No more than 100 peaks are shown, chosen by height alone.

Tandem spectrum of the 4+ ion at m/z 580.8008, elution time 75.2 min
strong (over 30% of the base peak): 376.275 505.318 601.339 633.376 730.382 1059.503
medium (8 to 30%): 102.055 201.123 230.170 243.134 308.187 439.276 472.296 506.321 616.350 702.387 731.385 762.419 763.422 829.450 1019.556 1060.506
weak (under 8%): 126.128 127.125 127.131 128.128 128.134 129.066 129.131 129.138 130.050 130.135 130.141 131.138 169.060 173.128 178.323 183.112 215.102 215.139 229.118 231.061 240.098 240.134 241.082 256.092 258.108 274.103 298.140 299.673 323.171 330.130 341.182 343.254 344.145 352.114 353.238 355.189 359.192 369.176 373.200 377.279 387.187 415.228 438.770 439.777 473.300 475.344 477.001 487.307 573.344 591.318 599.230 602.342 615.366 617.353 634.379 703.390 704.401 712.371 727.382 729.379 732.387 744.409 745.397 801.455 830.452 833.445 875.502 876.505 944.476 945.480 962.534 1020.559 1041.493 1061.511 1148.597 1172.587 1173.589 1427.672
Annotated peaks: 376.275 [y(1) +K(+229.16)]; 505.318 [y(2) +E]; 633.376 [y(3) +Q]; 762.419 [y(4) +E]; 875.502 [y(5) +L]; 962.534 [y(6) +S]; 1019.556 [y(7) +G]; 1148.597 [y(8) +E]; 343.254 [b(1) +(+229.16)-L]; 472.296 [b(2) +E]; 487.307 [y(2)-H2O]; 615.366 [y(3)-H2O]; 616.350 [y(3)-NH3]; 308.187 [y(3)-H2O++]; 744.409 [y(4)-H2O]; 745.397 [y(4)-NH3]; 373.200 [y(4)-NH3++]; 1427.672 [b(11)-H2O]; 173.128 [int(SL-CO)]; 183.112 [int(SL-H2O)]; 201.123 [int(SL)]; 215.139 [int(LE-CO)]; 229.118 [int(DL)]; 231.061 [int(DD)]; 240.098 [int(EQ-H2O)]; 243.134 [int(LE)]; 256.092 [int(EGS-H2O)]; 258.108 [int(EQ)]; 274.103 [int(EGS)]; 344.145 [int(DDL)]; 387.187 [int(LEGS)]; 102.055 [imm(E)]; 230.170 [tag ion]; 126.128 [reporter ion]; 127.125 [reporter ion]; 127.131 [reporter ion]; 128.128 [reporter ion]; 128.134 [reporter ion]; 129.131 [reporter ion]; 129.138 [reporter ion]; 130.135 [reporter ion]; 130.141 [reporter ion]; 131.138 [reporter ion]; 377.279 [y(1) iso1]; 473.300 [b(2) iso1]; 506.321 [y(2) iso1]; 617.353 [y(3)-NH3 iso1]; 634.379 [y(3) iso1]; 763.422 [y(4) iso1]; 876.505 [y(5) iso1]; 1020.559 [y(7) iso1]
Putative peptide: (+229.16)-LEQQTDDLEGSLEQEK(+229.16)
How sure: confident, 99%
Also possible: n/a
Theoretical neutral mass: 2319.1847 Da
Precursor error: -4.6 ppm
Matched intensity: 51%
Bond coverage: 10 of 15
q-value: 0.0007
Order not shown by the fragments: Q3-L8

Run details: This one is from Mus musculus. Recorded for this sample: strain: C57BL/6J; material: quadriceps muscle; extract: TiO2 phosphopeptide enrichment (acetyl-lysine flow-through); sex: female; mixed groups: young, aged, aged + Corylin, pooled reference. For digestion, trypsin was used. Instrument: Orbitrap Fusion Lumos.